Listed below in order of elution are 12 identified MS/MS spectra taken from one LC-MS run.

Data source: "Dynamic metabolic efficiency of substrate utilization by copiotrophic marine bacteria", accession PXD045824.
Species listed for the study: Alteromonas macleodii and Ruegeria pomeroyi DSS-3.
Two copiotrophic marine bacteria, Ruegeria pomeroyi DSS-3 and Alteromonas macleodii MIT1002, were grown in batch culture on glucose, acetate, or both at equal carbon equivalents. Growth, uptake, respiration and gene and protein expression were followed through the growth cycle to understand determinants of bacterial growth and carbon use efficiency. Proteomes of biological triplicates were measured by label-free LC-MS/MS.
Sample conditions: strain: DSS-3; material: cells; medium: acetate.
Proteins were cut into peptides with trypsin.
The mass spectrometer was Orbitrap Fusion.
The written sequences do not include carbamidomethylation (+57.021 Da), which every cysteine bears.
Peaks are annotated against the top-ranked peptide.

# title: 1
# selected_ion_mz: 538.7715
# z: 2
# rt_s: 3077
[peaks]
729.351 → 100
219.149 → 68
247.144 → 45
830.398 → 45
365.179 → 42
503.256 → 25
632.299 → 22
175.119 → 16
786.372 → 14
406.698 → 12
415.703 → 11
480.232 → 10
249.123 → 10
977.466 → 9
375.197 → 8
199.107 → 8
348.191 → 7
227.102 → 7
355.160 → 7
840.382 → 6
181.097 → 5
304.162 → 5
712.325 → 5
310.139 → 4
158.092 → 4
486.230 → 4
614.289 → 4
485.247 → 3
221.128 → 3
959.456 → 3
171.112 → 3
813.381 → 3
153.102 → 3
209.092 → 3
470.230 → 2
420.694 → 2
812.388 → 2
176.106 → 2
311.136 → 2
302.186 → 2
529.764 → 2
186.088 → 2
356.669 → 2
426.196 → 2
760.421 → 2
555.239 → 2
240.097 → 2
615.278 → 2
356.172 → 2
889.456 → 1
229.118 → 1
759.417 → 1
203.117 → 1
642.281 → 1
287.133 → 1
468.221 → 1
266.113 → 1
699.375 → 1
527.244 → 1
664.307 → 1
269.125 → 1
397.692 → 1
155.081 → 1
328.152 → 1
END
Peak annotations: 158.09 [y_1-17], 171.11 [int. TP-28], 175.12 [y_1], 181.10 [int. TP-18], 199.11 [int. TP], 209.09 [int. PE-18], 219.15 [a_2], 221.13 [int. FT-28], 227.10 [int. PE], 247.14 [b_2], 249.12 [int. FT], 287.13 [y_2-17], 304.16 [y_2], 310.14 [int. TPE-18], 328.15 [int. TPE], 348.19 [b_3], 355.16 [int. PEQ], 356.17 [y_6-18^2], 356.67 [y_6-17^2], 365.18 [y_6^2], 375.20 [y_3], 406.70 [y_7-18^2], 415.70 [y_7^2], 426.20 [int. PEQA], 480.23 [y_8-18^2], 485.25 [y_4-18], 486.23 [y_4-17], 503.26 [y_4], 529.76 [precursor-18^2], 555.24 [int. PEQAE], 614.29 [y_5-18], 615.28 [y_5-17], 632.30 [y_5], 712.33 [y_6-17], 729.35 [y_6], 812.39 [y_7-18], 830.40 [y_7], 959.46 [y_8-18], 977.47 [y_8]
Likeliest peptide: VFTPEQAER (prob. 0.99)
Source protein: Outer membrane protein assembly factor BamA (bamA, Q5LSU6)
Protein's organism: Ruegeria pomeroyi

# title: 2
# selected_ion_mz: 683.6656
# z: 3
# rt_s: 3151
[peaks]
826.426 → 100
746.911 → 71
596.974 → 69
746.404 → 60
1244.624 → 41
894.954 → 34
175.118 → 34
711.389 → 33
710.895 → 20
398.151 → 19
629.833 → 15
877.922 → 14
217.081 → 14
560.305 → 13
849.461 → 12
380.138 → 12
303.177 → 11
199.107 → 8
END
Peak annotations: 175.12 [y_1], 380.14 [b_3-18], 398.15 [b_3], 560.31 [y_11^2], 596.97 [y_17^3], 710.90 [y_14^2], 746.40 [y_15^2], 746.91 [y_15^2 iso1], 826.43 [y_16^2], 849.46 [y_8], 894.95 [y_17^2]
Likeliest peptide: MEHCASLTGGRPGVLHGNR (prob. 0.90)
Source protein: Tryptophan synthase beta chain (trpB, Q5LV94)
Protein's organism: Ruegeria pomeroyi

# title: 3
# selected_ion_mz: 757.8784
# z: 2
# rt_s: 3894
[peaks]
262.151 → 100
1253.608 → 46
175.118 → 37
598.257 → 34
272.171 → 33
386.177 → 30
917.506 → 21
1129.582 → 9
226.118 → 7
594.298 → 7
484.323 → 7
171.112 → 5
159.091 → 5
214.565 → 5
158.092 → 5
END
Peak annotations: 158.09 [y_1-17], 171.11 [int. GL], 175.12 [y_1], 262.15 [y_2], 386.18 [b_4], 598.26 [b_6], 917.51 [y_9], 1129.58 [y_11], 1253.61 [b_13]
Likeliest peptide: GGRDPDISGLAVDSR (prob. 0.90)
Source protein: UDP-N-acetylmuramoyl-L-alanyl-D-glutamate--2,6-diaminopimelate ligase (murE, Q5LU76)
Protein's organism: Ruegeria pomeroyi

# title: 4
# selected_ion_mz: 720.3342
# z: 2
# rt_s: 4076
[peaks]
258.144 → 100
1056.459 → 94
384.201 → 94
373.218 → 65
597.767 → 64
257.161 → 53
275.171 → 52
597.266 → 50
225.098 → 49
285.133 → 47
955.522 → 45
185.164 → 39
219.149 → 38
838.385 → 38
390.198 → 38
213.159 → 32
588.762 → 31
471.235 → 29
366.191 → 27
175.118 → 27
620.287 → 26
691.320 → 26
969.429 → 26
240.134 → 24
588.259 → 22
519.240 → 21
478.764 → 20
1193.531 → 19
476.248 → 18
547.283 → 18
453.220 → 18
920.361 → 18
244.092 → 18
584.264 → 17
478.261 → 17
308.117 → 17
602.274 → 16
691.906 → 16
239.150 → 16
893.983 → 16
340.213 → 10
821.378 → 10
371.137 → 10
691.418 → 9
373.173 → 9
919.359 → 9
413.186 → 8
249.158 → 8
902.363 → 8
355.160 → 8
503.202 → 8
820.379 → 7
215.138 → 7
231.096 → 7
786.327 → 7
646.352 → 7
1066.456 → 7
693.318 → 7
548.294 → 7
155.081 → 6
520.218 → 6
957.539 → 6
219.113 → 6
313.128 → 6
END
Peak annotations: 219.11 [int. FA], 219.15 [a_2], 225.10 [int. HS], 231.10 [int. TE], 244.09 [int. DQ], 257.16 [y_2-18], 258.14 [y_2-17], 275.17 [y_2], 285.13 [int. FH], 366.19 [b_3-18], 373.17 [y_3-17], 384.20 [b_3], 390.20 [y_3], 453.22 [b_4-18], 471.24 [b_4], 503.20 [int. FHSM], 519.24 [y_4], 520.22 [y_9-17^2], 584.26 [b_5-18], 588.26 [y_10-18^2], 588.76 [y_10-18^2 iso1], 597.27 [y_10^2], 597.77 [y_10^2 iso1], 602.27 [b_5], 620.29 [y_5], 691.32 [y_6], 820.38 [b_7], 821.38 [y_7-17], 838.39 [y_7], 969.43 [y_8], 1056.46 [y_9], 1193.53 [y_10]
Likeliest peptide: VFHSMFATEDQK (prob. 0.99)
Source protein: enoyl-CoA hydratase (SPO0147, Q5LWT8)
Protein's organism: Ruegeria pomeroyi

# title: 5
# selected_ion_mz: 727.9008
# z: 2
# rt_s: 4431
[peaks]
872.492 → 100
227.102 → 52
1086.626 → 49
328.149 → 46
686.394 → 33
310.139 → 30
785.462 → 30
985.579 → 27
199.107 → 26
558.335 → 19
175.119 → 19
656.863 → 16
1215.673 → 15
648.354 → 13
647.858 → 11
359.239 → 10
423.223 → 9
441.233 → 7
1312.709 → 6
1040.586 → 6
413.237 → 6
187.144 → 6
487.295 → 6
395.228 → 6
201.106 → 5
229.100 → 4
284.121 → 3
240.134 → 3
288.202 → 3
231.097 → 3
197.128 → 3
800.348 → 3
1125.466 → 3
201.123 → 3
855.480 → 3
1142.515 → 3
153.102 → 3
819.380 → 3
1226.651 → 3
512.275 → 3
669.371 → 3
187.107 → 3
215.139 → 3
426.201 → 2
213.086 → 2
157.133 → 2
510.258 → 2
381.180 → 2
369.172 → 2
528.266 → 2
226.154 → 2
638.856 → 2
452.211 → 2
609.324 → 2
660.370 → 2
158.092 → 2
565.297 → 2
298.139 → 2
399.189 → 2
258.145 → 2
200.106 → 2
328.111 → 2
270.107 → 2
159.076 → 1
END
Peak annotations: 158.09 [y_1-17], 175.12 [y_1], 187.11 [int. SV], 187.14 [int. TI-28], 197.13 [int. TI-18], 199.11 [int. PE-28], 201.12 [int. IS], 213.09 [int. ET-18], 215.14 [int. TI], 227.10 [int. PE], 231.10 [int. ET], 240.13 [b_3], 288.20 [y_2], 298.14 [int. APE], 310.14 [int. PET-18], 328.15 [int. PET], 359.24 [y_3], 369.17 [b_4], 399.19 [int. APET], 441.23 [int. PETI], 452.21 [b_5-18], 487.30 [y_4], 528.27 [int. PETIS], 558.34 [y_5], 565.30 [b_6-18], 647.86 [y_12-18^2], 648.35 [y_12-17^2], 656.86 [y_12^2], 669.37 [y_6-17], 686.39 [y_6], 785.46 [y_7], 872.49 [y_8], 985.58 [y_9], 1086.63 [y_10], 1215.67 [y_11], 1312.71 [y_12]
Likeliest peptide: AAPETISVQAQALR (prob. 0.99)
Source protein: Mucin-associated surface protein (SPO1855, Q5LSB3)
Protein's organism: Ruegeria pomeroyi

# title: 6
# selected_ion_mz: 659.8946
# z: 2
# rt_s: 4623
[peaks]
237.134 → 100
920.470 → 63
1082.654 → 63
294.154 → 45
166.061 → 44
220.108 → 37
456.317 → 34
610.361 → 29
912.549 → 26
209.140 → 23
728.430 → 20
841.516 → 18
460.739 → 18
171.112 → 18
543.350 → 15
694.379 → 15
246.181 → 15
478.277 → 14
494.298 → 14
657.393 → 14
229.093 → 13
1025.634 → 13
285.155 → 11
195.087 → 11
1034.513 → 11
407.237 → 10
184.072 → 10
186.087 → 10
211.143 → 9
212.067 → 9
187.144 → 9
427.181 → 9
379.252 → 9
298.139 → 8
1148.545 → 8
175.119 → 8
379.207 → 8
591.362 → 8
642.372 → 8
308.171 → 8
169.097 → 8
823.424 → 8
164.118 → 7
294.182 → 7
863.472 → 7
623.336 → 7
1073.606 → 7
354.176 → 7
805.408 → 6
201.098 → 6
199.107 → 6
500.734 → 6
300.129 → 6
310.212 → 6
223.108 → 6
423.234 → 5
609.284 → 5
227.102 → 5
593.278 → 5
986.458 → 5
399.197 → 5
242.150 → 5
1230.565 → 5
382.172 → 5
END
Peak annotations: 186.09 [int. AN], 195.09 [int. HG], 209.14 [a_2], 211.14 [int. PL], 237.13 [b_2], 242.15 [int. GLA], 246.18 [y_2], 294.15 [b_3], 308.17 [int. HGL], 310.21 [int. PLV], 379.21 [int. HGLA], 407.24 [b_4], 423.23 [b_9-18^2], 456.32 [y_4], 478.28 [b_5], 543.35 [y_5], 591.36 [b_6], 610.36 [y_12^2], 657.39 [y_6], 728.43 [y_7], 841.52 [y_8], 863.47 [b_9], 912.55 [y_9], 1025.63 [y_10], 1073.61 [b_11], 1082.65 [y_11]
Likeliest peptide: VHGLAIANSPLVK (prob. 0.99)
Source protein: Arginine biosynthesis bifunctional protein ArgJ (argJ, Q5LWL6)
Protein's organism: Ruegeria pomeroyi
Probably mixed in: VANNPEAESLFK (2+), giving 171.11 [b_2], 285.16 [b_3], 294.18 [y_2], 399.20 [b_4], 494.30 [y_4], 623.34 [y_5], 694.38 [y_6], 823.42 [y_7], 920.47 [y_8], 1034.51 [y_9]

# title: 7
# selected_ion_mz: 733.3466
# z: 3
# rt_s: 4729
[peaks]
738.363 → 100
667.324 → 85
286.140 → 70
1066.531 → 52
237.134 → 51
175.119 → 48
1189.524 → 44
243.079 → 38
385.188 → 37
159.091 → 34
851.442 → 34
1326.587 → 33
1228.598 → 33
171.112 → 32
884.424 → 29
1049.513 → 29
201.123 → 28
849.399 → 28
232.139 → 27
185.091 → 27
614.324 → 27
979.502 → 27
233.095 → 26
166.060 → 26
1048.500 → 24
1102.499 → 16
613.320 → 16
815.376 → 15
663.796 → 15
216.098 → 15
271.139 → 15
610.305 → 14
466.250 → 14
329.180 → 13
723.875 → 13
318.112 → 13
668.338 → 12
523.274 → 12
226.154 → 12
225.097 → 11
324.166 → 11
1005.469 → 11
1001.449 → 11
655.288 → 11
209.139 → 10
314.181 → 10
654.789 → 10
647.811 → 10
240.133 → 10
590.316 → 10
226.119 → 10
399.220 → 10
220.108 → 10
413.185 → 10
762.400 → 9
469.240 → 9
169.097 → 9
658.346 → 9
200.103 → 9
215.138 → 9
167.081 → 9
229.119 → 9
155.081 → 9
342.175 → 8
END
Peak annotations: 175.12 [y_1], 233.10 [a_2], 243.08 [b_2-18], 318.11 [b_3], 324.17 [int. VHS], 413.19 [b_4-18], 613.32 [y_5], 654.79 [y_12-18^2], 655.29 [y_12-17^2], 663.80 [y_12^2], 815.38 [y_7], 884.42 [y_17^2], 1001.45 [y_9], 1102.50 [y_10], 1189.52 [y_11], 1326.59 [y_12]
Likeliest peptide: EMGIATVAVHSTADSDAMHVR (prob. 0.90)
Source protein: Biotin carboxylase (accC, Q5LUP3)
Protein's organism: Ruegeria pomeroyi
Probably mixed in: GLDLSQIAGSGPHGR (2+), giving 171.11 [b_2], 232.14 [y_2], 286.14 [b_3], 466.25 [y_4], 523.27 [y_5], 610.31 [y_6], 667.32 [y_7], 738.36 [y_8], 851.44 [y_9], 979.50 [y_10], 1066.53 [y_11]

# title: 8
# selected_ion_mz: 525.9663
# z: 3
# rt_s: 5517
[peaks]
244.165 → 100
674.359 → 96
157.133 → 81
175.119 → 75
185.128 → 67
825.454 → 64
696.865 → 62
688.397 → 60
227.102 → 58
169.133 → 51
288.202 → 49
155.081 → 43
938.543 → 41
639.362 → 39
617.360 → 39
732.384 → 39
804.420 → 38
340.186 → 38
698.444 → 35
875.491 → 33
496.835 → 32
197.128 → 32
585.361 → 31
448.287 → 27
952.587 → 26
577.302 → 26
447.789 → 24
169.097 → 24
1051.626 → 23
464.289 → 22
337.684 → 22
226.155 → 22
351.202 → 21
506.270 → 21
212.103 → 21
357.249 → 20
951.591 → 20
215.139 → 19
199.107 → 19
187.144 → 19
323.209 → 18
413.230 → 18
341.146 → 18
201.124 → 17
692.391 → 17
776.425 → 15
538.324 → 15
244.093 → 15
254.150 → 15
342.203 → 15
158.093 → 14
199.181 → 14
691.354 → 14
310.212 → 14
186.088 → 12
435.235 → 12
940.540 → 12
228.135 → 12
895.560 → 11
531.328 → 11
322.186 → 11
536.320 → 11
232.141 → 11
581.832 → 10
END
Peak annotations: 157.13 [a_2], 158.09 [y_1-17], 175.12 [y_1], 185.13 [b_2], 288.20 [y_2], 322.19 [int. LHA], 340.19 [int. PEI], 341.15 [int. NPE], 413.23 [y_7^2], 581.83 [y_10-18^2], 617.36 [y_5], 639.36 [y_11^2], 688.40 [y_6], 825.45 [y_7], 938.54 [y_8], 1051.63 [y_9]
Likeliest peptide: LANPEILHASIELR (prob. 0.99)
Source protein: Peptide deformylase-like (def-1, Q5LNI7)
Protein's organism: Ruegeria pomeroyi

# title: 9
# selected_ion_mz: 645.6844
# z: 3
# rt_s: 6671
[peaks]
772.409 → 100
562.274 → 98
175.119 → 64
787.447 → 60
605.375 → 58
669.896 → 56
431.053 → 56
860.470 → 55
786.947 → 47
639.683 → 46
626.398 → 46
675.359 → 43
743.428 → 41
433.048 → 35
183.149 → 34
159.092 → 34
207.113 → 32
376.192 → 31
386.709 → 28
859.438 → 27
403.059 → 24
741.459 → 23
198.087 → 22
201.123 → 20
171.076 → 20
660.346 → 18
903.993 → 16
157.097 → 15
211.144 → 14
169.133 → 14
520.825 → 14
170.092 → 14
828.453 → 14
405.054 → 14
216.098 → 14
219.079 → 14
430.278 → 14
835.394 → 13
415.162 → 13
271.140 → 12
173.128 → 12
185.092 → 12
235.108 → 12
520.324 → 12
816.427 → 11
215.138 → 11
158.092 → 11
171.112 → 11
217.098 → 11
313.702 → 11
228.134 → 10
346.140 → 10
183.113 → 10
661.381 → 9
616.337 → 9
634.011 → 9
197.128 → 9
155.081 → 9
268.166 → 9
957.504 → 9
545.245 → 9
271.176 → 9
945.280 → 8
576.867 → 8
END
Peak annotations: 158.09 [y_1-17], 175.12 [y_1], 198.09 [b_2-18], 216.10 [b_2], 268.17 [int. PVA], 271.18 [y_2-17], 313.70 [y_6-18^2], 346.14 [b_3-17], 520.32 [y_10^2], 520.83 [y_10^2 iso1], 576.87 [y_11^2], 605.38 [y_12^2], 626.40 [y_6-18], 639.68 [precursor-18^3], 661.38 [y_13-17^2], 669.90 [y_13^2], 741.46 [y_7], 743.43 [y_14^2], 786.95 [y_15^2], 787.45 [y_15^2 iso1], 860.47 [y_16^2], 903.99 [y_17^2]
Likeliest peptide: QSFSFEGLAARPVASVLR (prob. 0.99)
Source protein: Aminopeptidase N (pepN, Q5LPK7)
Protein's organism: Ruegeria pomeroyi
Probably mixed in: GVNLSSYAWESDPVALAR (3+), giving 157.10 [b_2], 271.14 [b_3], 430.28 [y_4], 828.45 [y_8], 957.50 [y_9]

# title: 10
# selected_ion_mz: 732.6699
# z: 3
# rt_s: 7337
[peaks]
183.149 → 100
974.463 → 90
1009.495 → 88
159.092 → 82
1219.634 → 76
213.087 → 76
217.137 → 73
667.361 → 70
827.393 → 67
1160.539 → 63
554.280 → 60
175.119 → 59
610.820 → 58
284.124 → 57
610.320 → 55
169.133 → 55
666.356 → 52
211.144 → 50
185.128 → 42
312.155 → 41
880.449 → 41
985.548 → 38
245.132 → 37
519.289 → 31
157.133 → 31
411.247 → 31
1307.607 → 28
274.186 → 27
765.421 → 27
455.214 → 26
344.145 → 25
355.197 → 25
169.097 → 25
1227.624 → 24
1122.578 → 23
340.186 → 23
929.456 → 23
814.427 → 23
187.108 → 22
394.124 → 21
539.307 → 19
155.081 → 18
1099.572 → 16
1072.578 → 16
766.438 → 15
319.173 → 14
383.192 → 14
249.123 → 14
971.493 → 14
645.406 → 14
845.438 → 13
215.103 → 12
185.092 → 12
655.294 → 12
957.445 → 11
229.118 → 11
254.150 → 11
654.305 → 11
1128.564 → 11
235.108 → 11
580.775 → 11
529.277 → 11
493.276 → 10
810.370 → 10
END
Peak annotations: 159.09 [imm(W)], 169.10 [b_2], 175.12 [y_1], 274.19 [y_2], 284.12 [b_3], 312.16 [int. PDV], 344.15 [int. LDD], 355.20 [a_4], 383.19 [b_4], 394.12 [int. DDY], 411.25 [y_3], 539.31 [y_4], 580.78 [y_8^2], 654.31 [y_9^2], 655.29 [int. PDVLDD], 667.36 [y_5], 810.37 [y_6-17], 827.39 [y_6], 957.45 [y_7-17], 974.46 [y_7], 1160.54 [y_8], 1307.61 [y_9]
Likeliest peptide: APDVLDDYFWFCQQHVR (prob. 0.99)
Source protein: DnaJ domain protein (SPO2850, Q5LPJ8)
Protein's organism: Ruegeria pomeroyi
Probably mixed in: ALAPGVGFASVGAGLDFLGGHQR (3+), giving 185.13 [b_2], 554.28 [y_5], 814.43 [y_7], 929.46 [y_8], 1227.62 [y_12]

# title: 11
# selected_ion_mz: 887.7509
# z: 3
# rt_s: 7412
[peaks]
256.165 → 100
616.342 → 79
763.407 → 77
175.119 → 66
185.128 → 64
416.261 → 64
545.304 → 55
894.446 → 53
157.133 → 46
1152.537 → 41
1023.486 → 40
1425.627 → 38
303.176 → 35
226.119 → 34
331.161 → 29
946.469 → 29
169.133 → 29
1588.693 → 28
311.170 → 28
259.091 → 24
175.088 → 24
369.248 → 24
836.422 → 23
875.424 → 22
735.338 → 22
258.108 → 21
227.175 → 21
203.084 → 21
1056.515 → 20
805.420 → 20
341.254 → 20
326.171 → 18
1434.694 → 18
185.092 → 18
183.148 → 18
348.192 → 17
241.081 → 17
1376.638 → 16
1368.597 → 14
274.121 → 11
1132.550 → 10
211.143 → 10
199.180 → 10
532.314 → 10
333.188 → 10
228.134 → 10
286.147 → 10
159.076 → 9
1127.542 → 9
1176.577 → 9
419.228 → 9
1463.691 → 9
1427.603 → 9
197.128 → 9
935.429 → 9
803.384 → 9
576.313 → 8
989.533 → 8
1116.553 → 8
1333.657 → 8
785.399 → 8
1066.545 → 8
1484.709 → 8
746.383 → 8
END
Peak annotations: 157.13 [a_2], 175.12 [y_1], 185.13 [b_2], 241.08 [int. EE-18], 256.17 [b_3], 258.11 [int. DAA], 259.09 [int. EE], 286.15 [y_2-17], 303.18 [y_2], 341.25 [a_4], 348.19 [int. ALY], 369.25 [b_4], 416.26 [y_3], 532.31 [b_5], 545.30 [y_4], 616.34 [y_5], 746.38 [y_6-17], 763.41 [y_6], 894.45 [y_7], 1023.49 [y_8], 1152.54 [y_9], 1368.60 [y_11], 1425.63 [y_12], 1588.69 [y_13]
Likeliest peptide: ALALYGVDAAQYGSEEEMFAEIQR (prob. 0.99)
Source protein: fructose-bisphosphate aldolase (fda, Q5LS70)
Protein's organism: Ruegeria pomeroyi

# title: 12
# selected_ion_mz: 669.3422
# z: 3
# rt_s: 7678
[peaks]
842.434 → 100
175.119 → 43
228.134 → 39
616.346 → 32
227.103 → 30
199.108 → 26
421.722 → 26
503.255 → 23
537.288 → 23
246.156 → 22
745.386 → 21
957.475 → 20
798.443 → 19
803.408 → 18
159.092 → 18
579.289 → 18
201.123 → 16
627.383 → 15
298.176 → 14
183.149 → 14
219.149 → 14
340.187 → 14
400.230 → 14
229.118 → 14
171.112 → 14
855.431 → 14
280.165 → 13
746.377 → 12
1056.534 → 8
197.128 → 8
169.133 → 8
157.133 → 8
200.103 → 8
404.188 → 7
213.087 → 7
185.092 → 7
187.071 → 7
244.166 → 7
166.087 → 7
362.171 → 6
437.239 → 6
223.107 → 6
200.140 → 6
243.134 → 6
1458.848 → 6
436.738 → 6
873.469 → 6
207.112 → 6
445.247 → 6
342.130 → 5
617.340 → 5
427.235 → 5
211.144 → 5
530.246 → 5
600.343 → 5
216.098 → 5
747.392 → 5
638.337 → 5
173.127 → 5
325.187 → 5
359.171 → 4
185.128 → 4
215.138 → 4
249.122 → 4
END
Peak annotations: 169.13 [int. PV-28], 173.13 [int. VT-28], 175.12 [y_1], 185.09 [int. DP-28], 197.13 [int. PV], 199.11 [int. PE-28], 200.14 [a_2], 201.12 [int. VT], 213.09 [int. DP], 215.14 [int. EI-28], 227.10 [int. PE], 228.13 [b_2], 243.13 [int. EI], 249.12 [int. TF], 280.17 [int. PVT-18], 298.18 [int. PVT], 340.19 [int. PEI], 342.13 [int. DPE], 359.17 [b_3], 362.17 [int. FVD], 404.19 [y_3], 421.72 [y_7^2], 445.25 [int. PVTF], 503.26 [y_4], 537.29 [b_5-18], 616.35 [y_5], 638.34 [b_6-18], 745.39 [y_6], 803.41 [b_7], 842.43 [y_7], 957.48 [y_8], 1056.53 [y_9]
Likeliest peptide: VQMPVTFFVDPEIVNDR (prob. 0.99)
Source protein: Cytochrome c oxidase assembly protein CtaG (ctaG, Q5LNX9)
Protein's organism: Ruegeria pomeroyi